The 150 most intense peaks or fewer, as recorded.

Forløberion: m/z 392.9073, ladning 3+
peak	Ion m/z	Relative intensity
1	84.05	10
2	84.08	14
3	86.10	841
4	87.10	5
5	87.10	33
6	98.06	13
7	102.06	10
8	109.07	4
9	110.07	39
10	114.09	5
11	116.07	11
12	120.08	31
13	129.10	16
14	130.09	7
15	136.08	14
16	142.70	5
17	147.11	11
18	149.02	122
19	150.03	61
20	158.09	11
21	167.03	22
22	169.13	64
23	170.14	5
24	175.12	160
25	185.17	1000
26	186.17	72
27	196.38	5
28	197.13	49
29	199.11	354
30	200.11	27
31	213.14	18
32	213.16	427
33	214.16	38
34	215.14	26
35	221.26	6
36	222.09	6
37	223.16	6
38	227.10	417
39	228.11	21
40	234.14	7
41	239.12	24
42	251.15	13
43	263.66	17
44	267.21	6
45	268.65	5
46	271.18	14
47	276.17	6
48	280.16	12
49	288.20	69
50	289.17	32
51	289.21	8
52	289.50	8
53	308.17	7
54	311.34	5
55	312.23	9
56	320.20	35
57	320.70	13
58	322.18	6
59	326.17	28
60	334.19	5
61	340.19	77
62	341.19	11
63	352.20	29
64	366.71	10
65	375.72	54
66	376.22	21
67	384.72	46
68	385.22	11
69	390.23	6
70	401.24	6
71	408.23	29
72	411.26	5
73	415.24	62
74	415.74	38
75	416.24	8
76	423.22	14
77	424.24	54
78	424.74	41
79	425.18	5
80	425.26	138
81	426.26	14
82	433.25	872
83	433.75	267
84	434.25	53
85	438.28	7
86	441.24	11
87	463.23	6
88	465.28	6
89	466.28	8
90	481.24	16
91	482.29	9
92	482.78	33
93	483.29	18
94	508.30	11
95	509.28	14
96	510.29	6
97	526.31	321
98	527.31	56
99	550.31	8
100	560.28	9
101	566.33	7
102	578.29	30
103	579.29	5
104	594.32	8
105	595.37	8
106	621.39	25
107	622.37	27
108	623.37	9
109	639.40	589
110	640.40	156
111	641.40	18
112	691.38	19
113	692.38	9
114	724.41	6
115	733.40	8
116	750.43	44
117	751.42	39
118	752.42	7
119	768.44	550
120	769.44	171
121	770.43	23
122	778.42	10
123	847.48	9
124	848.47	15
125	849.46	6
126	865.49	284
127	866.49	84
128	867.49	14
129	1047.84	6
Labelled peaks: y1 +R 175.12 | y2 +I 288.20 | y3 +H 425.26 | y3++ 213.14 | y4 +T 526.31 | y4++ 263.66 | y5 +L 639.40 | y5++ 320.20 | y6 +E 768.44 | y6++ 384.72 | y7 +P 865.49 | y7++ 433.25 | y7+++ 289.17 | y8++ +V 482.78 | b2 +VI 213.16 | b3 +V 312.23 | y1-NH3 158.09 | y2-NH3 271.18 | y3-NH3 408.23 | y4-H2O 508.30 | y4-NH3 509.28 | y5-H2O 621.39 | y5-NH3 622.37 | y6-H2O 750.43 | y6-H2O++ 375.72 | y7-H2O 847.48 | y7-NH3 848.47 | y7-H2O++ 424.24 | a2 185.17 | int VP-CO 169.13 | int VP 197.13 | int PE-CO 199.11 | int LT 215.14 | int HI-CO 223.16 | int PE 227.10 | int TH 239.12 | int HI 251.15 | int VPE 326.17 | int LTH-H2O 334.19 | int PEL 340.19 | int LTH 352.20 | int PELT 441.24 | int LTHI 465.28 | int ELTH 481.24 | int PELTH 578.29 | int PELTHI 691.38 | Imm-E-H2O 84.05 | Imm-L/I 86.10 | Imm-E 102.06 | Imm-H 110.07 | Imm-L/I M+1 87.10 | int VP-CO M+1 170.14 | a2 M+1 186.17 | int PE-CO M+1 200.11 | b2 M+1 214.16 | int PE M+1 228.11 | y2 M+1 289.21 | y7+++ M+1 289.50 | y5++ M+1 320.70 | int PEL M+1 341.19 | y6-H2O++ M+1 376.22 | y6++ M+1 385.22 | y3 M+1 426.26 | y7++ M+1 433.75 | y7++ M+2 434.25 | y8++ M+1 483.29 | y4-NH3 M+1 510.29 | y4 M+1 527.31 | y5 M+1 640.40 | y5 M+2 641.40 | int PELTHI M+1 692.38 | y6 M+1 769.44 | y7 M+1 866.49 | y7 M+2 867.49
Ranked matches:
- VIVPELTHIR: 99%
Modified residues: none
Molecular formula: C54H93N15O14
Calculated mass: 1175.7026 Da
Error: -2.2 ppm
Bond coverage: 8 of 9
Observed mass: 1175.700 Da
Residues whose order the peaks leave open: V1-I2

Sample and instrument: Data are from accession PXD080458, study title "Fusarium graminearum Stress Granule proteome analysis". Derived from Fusarium graminearum. Recorded for this sample: extract: stress granule-enriched fraction. The sample was digested using trypsin. Measured on Q Exactive.